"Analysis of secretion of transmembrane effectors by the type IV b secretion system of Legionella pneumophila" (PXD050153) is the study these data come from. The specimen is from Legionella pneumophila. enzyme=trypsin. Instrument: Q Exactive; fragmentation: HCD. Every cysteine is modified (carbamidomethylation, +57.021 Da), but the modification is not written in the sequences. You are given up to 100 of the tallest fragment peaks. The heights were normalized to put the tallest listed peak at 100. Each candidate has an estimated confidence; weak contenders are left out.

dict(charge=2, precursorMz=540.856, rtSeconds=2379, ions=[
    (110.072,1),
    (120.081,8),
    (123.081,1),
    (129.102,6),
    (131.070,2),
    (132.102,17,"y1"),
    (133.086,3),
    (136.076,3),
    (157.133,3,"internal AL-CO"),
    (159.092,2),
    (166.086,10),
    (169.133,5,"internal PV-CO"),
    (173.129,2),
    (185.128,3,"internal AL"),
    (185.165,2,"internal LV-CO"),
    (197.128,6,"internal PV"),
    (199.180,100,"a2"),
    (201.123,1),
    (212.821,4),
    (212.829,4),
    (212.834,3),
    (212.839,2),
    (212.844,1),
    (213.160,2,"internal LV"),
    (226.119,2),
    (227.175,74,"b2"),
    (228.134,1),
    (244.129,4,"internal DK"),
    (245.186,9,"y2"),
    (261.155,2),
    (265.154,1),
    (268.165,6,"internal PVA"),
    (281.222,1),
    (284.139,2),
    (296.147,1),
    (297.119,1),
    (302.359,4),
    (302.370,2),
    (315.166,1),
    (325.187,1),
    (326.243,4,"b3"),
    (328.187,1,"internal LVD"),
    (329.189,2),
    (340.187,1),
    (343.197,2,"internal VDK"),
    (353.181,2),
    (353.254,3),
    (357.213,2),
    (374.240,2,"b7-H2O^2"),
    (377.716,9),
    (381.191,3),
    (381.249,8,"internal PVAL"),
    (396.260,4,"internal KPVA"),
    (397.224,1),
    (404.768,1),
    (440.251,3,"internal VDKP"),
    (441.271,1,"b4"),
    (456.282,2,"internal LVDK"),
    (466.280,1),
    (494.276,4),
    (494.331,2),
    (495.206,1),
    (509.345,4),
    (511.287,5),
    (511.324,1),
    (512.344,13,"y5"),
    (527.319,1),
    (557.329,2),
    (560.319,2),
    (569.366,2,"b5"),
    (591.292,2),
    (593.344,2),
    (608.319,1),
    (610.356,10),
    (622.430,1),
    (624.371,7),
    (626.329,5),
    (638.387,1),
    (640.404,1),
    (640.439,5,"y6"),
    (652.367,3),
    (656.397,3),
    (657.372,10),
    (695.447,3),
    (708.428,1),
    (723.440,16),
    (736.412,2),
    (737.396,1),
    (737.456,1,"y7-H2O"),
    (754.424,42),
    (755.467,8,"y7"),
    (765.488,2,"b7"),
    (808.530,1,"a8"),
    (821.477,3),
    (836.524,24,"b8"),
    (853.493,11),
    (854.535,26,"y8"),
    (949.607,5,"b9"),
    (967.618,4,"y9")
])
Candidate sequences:
* LLVDKPVALL - almost certain, 99%
Modifications: none
Calculated monoisotopic mass: 1079.6954 Da
Backbone bonds with an ion: 8 of 9
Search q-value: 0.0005
Neutral mass: 1079.697 Da
Termini: one end was not made by the enzyme
Residues whose order the peaks leave open: P6-V7